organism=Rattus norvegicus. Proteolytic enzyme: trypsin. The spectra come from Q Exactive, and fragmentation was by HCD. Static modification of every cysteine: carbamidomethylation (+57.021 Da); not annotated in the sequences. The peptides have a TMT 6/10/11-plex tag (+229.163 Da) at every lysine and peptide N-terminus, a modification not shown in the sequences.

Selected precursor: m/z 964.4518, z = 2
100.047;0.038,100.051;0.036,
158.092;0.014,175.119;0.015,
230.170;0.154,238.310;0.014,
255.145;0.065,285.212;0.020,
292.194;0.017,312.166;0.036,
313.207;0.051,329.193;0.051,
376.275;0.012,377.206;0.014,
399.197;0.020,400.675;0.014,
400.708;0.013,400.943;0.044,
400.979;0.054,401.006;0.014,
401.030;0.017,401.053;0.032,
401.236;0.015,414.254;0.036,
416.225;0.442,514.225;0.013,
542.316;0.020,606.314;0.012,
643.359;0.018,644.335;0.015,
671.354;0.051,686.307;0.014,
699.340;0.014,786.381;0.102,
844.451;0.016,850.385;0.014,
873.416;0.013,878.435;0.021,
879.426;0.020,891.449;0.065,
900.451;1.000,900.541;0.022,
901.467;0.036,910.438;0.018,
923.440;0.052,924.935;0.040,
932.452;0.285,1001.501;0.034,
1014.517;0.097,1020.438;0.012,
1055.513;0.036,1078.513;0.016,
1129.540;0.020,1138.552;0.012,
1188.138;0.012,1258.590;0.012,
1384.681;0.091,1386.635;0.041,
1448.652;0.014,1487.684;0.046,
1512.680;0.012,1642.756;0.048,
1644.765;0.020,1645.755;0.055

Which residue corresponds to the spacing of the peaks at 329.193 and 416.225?
The gap is 87.032, which matches serine (S), residue mass 87.032.

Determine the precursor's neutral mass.
It is 1926.889 Da, since (m/z − 1.00728) × 2 gives that value.

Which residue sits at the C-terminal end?
Arginine [R].

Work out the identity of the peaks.
175.119	y1
329.193	y3
416.225	y4
644.335	y6
844.451	y8
1078.513	y10
377.206	b1
606.314	b3
850.385	b5
1512.680	b11
158.092	y1-NH3
255.145	y2-NH3
312.166	y3-NH3
399.197	y4-NH3
514.225	y5-NH3
1014.517	y10-CH4SO
1129.540	y11-CH4SO
1258.590	y12-CH4SO
414.254	b2-CH4SO
542.316	b3-CH4SO
671.354	b4-CH4SO
786.381	b5-CH4SO
873.416	b6-CH4SO
932.452	parent-CH4SO 2+
230.170	intact tag

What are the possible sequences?
M[Oxidation]TQEDSM[Oxidation]VTLDSGPR
Reliability: 99%